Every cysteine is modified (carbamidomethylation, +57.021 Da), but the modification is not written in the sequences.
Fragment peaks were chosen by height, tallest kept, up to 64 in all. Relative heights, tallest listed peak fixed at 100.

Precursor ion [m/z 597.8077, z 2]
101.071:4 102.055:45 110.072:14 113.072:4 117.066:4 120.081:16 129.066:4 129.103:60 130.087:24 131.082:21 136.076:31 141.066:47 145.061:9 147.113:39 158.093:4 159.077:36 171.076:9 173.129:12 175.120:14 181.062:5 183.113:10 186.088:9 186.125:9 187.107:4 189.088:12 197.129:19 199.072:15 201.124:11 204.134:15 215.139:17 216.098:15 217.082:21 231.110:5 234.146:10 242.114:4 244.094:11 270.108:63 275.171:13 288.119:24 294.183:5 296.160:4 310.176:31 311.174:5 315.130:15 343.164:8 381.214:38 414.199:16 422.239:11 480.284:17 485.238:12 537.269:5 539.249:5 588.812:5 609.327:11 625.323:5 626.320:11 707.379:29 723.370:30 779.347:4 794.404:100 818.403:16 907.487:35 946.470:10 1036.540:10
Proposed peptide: ASEIANEVAYK
Confidence: fairly high
Runners-up: none close
Mods: none
Elemental formula: C52H83N13O19
Precursor mass error: +6.7 ppm
Intensity explained: 70%
Bond coverage: 9 of 10
Protein: Acyl-CoA dehydrogenase, short-chain specific (acdB, Q188I5)
Observed mass: 1193.601 Da
Cleavage: one end was not made by the enzyme
Fragment annotation:
y1: 147.113
y2: 310.176
y3: 381.214
y4: 480.284
y5: 609.327
y6: 723.370
y7: 794.404
y8: 907.487
y9: 1036.540
b2: 159.077
b3: 288.119
y1-H2O: 129.103
y1-NH3: 130.087
y5-H2O(2+): 296.160
b2-H2O: 141.066
b3-H2O: 270.108
a2: 131.082
AN-CO internal: 158.093
AN internal: 186.088
SE-CO internal: 189.088
SE-H2O internal: 199.072
NE-CO internal: 216.098
SE internal: 217.082
NE internal: 244.094
ANE internal: 315.130
NEV internal: 343.164
ANEV internal: 414.199
Imm-E: 102.055
Imm-Y: 136.076

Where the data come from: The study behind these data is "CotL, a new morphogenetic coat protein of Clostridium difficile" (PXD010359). The sample was taken from Clostridioides difficile 630. Conditions of this sample: strain: 630; material: spores; extract: total spore proteins, urea 8 M. Enzymatic digestion was performed using trypsin. Mass spectrometer: Q Exactive HF. Fragmentation method: HCD.